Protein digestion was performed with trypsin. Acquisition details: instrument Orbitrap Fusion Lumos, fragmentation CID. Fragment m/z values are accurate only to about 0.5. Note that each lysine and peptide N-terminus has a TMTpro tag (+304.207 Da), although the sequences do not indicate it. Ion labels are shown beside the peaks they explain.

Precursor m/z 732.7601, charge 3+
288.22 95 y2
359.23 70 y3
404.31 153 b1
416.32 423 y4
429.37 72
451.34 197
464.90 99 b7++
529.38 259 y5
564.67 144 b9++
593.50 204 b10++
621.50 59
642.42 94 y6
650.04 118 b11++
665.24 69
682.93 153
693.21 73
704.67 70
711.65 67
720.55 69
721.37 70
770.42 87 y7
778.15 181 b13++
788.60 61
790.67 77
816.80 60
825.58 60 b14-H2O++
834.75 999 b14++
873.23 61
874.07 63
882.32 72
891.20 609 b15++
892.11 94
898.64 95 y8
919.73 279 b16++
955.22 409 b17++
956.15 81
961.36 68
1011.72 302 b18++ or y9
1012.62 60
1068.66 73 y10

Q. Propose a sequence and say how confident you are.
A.
1. VPADLGAEAGLQQLLGALR (very strong)